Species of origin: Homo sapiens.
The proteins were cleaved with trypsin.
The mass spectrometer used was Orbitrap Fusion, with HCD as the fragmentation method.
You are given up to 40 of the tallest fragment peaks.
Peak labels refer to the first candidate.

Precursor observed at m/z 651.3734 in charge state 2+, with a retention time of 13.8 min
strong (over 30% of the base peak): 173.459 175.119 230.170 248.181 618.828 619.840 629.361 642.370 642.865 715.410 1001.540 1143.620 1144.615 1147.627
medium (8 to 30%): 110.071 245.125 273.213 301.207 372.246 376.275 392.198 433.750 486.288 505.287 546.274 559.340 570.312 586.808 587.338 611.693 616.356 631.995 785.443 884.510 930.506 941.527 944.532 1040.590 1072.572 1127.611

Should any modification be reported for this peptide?
Yes, this peptide carries a TMT 6/10/11-plex tag on the N-terminus.

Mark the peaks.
{"175.119": "y1", "715.410": "y7", "930.506": "y9", "1001.540": "y10", "301.207": "b1", "372.246": "b2", "486.288": "b3", "587.338": "b4", "785.443": "b6", "884.510": "b7", "941.527": "b8", "1040.590": "b9", "245.125": "y2-NH3", "570.312": "b4-NH3", "273.213": "a1", "559.340": "a4", "642.370": "prec-H2O 2+", "642.865": "prec-NH3 2+", "230.170": "cleaved tag"}

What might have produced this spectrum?
(tmt)-AANTPTVGVSR
How sure: very strong

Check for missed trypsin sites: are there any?
Missed sites: 0.

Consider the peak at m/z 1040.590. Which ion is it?
mz=1040.590; ion=b9; description=the first 9 residues (AANTPTVGV), charge 1+

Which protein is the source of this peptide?
F-BAR domain only protein 2 (FCHO2, Q0JRZ9), residues 520 to 530.

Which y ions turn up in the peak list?
y1, y7, y9 and y10.